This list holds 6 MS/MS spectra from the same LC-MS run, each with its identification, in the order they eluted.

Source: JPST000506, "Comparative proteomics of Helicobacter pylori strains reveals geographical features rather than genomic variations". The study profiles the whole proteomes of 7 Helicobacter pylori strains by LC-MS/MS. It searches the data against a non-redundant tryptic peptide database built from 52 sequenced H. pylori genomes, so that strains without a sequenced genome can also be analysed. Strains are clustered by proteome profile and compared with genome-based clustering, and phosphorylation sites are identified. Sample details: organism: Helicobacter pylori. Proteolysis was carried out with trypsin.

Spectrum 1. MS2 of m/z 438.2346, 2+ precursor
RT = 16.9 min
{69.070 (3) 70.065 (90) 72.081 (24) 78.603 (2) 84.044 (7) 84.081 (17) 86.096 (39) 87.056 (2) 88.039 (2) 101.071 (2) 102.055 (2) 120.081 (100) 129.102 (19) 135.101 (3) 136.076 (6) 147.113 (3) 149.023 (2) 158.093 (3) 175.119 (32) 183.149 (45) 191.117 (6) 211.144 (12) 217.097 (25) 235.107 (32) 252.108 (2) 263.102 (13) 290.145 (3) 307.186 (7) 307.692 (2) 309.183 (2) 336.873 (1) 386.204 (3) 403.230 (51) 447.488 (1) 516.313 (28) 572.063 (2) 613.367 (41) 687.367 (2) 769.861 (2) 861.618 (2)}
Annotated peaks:
  175.119 y1
  290.145 y2
  403.230 y3
  516.313 y4
  613.367 y5
  307.186 y5++
  263.102 b2
  158.093 y1-NH3
  386.204 y3-NH3
  235.107 a2
  183.149 PI-CO internal
  211.144 PI internal
  70.065 immonium P
  86.096 immonium L/I
  88.039 immonium D
  120.081 immonium F
Possible sequences:
1. FDPILDR | 0.98
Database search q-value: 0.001

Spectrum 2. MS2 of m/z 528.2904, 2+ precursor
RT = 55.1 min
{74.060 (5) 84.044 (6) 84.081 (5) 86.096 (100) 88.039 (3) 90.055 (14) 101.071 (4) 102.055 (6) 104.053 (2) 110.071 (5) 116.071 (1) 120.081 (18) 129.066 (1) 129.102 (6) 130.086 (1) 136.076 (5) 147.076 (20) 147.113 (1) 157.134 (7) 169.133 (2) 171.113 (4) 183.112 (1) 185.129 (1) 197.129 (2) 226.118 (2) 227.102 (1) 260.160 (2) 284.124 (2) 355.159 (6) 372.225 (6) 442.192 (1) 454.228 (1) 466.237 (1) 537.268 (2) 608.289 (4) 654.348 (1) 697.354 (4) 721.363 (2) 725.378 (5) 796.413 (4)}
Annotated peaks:
  90.055 y1
  147.076 y2
  260.160 y3
  197.129 b2
  454.228 b5
  654.348 b7
  725.378 b8
  796.413 b9
  129.066 y2-H2O
  169.133 a2
  157.134 IA-CO internal
  171.113 LG internal
  185.129 IA internal
  227.102 PE internal
  284.124 PEG internal
  355.159 PEGA internal
  442.192 PEGAS internal
  84.044 immonium E-H2O
  86.096 immonium L/I
  102.055 immonium E
Possible sequences:
1. VPEGASIAALGA | 0.99
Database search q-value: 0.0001
Organism: Helicobacter pylori

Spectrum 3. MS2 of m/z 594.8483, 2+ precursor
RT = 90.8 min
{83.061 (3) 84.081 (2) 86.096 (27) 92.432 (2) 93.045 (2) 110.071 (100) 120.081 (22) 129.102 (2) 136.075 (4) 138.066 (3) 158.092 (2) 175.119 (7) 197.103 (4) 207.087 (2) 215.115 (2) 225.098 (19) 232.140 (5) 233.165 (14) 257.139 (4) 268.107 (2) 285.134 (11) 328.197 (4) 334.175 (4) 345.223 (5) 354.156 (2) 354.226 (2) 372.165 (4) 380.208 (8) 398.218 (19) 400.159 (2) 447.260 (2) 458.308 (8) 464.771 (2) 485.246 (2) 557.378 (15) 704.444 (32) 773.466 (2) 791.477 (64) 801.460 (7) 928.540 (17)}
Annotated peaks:
  175.119 y1
  232.140 y2
  345.223 y3
  458.308 y4
  557.378 y5
  704.444 y6
  791.477 y7
  928.540 y8
  464.771 y8++
  398.218 b3
  485.246 b4
  158.092 y1-NH3
  215.115 y2-NH3
  328.197 y3-NH3
  773.466 y7-H2O
  380.208 b3-H2O
  233.165 a2
  197.103 HS-CO internal
  207.087 HS-H2O internal
  225.098 HS internal
  257.139 FH-CO internal
  285.134 FH internal
  334.175 SFV internal
  354.156 FHS-H2O internal
  372.165 FHS internal
  447.260 SFVI internal
  86.096 immonium L/I
  110.071 immonium H
  120.081 immonium F
Possible sequences:
1. LFHSFVILGR | 0.99
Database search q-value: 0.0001
Organism: Helicobacter pylori

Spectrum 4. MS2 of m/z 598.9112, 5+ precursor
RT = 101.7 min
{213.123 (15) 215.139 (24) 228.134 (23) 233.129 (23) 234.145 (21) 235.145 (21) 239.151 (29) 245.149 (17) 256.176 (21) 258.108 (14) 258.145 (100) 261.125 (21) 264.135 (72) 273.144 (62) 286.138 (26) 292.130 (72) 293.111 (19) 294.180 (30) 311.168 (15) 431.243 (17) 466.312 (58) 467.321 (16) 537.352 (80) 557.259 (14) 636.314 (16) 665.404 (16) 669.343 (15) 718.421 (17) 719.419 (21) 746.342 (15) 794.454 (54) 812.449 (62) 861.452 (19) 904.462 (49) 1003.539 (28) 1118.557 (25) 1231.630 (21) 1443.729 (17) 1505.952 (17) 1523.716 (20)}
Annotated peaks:
  294.180 y2
  431.243 y3
  273.144 y6+++
  904.462 y7
  1003.539 y8
  1118.557 y9
  1231.630 y10
  1523.716 y12
  256.176 b2
  466.312 b4
  537.352 b5
  665.404 b6
  794.454 b7
  239.151 b2-NH3
  228.134 LN internal
  233.129 PY-CO internal
  258.108 QE internal
  258.145 KE internal
  261.125 PY internal
  293.111 YE internal
Possible sequences:
1. VRPIAQELNSPYVYELDVSKEEHFK | 0.99
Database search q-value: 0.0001
Organism: Helicobacter pylori

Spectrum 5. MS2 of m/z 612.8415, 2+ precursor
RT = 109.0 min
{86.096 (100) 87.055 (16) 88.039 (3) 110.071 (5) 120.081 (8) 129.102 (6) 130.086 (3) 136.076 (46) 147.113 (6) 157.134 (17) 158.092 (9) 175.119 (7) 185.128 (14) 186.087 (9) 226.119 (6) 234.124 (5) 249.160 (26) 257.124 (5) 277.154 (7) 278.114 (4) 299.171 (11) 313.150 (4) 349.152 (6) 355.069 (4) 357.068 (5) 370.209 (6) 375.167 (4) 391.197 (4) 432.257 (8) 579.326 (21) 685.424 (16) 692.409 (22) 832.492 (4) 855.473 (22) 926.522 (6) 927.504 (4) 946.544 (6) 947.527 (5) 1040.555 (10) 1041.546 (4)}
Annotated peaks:
  175.119 y1
  432.257 y4
  579.326 y5
  692.409 y6
  855.473 y7
  1040.555 y9
  185.128 b2
  299.171 b3
  370.209 b4
  158.092 y1-NH3
  157.134 a2
  186.087 AN internal
  249.160 YL-CO internal
  257.124 ANA internal
  277.154 YL internal
  349.152 NAY internal
  86.096 immonium L/I
  87.055 immonium N
  120.081 immonium F
  136.076 immonium Y
Possible sequences:
1. LANAYLFSGLR | 0.99
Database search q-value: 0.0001

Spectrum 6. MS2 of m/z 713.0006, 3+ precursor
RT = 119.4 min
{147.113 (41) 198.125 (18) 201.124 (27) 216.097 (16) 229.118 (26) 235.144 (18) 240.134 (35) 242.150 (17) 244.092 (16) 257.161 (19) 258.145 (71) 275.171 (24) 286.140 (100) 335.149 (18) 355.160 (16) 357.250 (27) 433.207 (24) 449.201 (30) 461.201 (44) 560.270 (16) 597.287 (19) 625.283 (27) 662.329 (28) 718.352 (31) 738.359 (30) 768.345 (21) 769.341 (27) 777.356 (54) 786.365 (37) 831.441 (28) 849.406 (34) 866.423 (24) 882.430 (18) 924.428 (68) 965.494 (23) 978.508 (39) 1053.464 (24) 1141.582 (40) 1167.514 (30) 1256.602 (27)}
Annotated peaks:
  147.113 y1
  275.171 y2
  662.329 y5
  777.356 y6
  924.428 y7
  1053.464 y8
  1167.514 y9
  257.161 b2
  786.365 b7
  258.145 y2-NH3
  240.134 b2-NH3
  355.160 b3-NH3
  597.287 b5-NH3
  768.345 b7-H2O
  769.341 b7-NH3
  201.124 DL-CO internal
  216.097 NE-CO internal
  229.118 DL internal
  242.150 IQ internal
  244.092 NE internal
  286.140 IGD internal
Possible sequences:
1. QKDEIGDLANEFDNC(+57.02)IQK | 0.99
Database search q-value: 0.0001